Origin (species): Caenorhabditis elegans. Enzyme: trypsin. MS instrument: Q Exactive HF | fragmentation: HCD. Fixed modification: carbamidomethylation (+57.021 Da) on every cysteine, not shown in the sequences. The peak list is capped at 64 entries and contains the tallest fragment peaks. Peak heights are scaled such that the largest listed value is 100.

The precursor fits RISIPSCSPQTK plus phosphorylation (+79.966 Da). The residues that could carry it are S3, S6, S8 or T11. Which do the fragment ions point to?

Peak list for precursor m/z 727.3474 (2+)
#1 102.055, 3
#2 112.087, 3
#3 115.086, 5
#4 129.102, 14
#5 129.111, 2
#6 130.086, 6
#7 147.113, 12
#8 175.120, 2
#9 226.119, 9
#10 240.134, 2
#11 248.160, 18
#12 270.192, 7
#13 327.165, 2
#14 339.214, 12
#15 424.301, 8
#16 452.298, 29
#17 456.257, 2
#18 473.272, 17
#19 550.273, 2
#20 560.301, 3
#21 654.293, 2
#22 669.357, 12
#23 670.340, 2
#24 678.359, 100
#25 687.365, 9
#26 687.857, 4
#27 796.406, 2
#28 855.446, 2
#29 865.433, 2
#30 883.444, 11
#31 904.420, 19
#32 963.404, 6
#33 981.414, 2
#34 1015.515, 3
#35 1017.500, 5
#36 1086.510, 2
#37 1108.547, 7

ion(s): b4 at 550.273, y8 at 904.420 and y9 at 1017.500 | fits: S3 | does not fit: S6. y5 at 560.301, y8 at 904.420 and y9 at 1017.500 will fit S3 but will not fit S8. The evidence from y2 at 248.160, y4 at 473.272 and y8 at 904.420 fits S3 and not T11. The modification lies on S3, hence RIS[Phospho]IPSCSPQTK.

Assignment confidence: near certain
Peak assignments: {"112.087": "imm R-NH3", "129.102": "y1-H2O", "130.086": "y1-NH3", "147.113": "y1", "226.119": "internal PQ", "248.160": "y2", "270.192": "b2", "327.165": "internal PQT", "339.214": "b3-H3PO4", "452.298": "b4-H3PO4", "473.272": "y4", "550.273": "b4", "560.301": "y5", "654.293": "b11^2+", "678.359": "precursor-H3PO4^2+", "796.406": "b7-H3PO4", "883.444": "b8-H3PO4", "904.420": "y8", "963.404": "b8-H2O", "981.414": "b8", "1017.500": "y9", "1108.547": "b10-H3PO4"}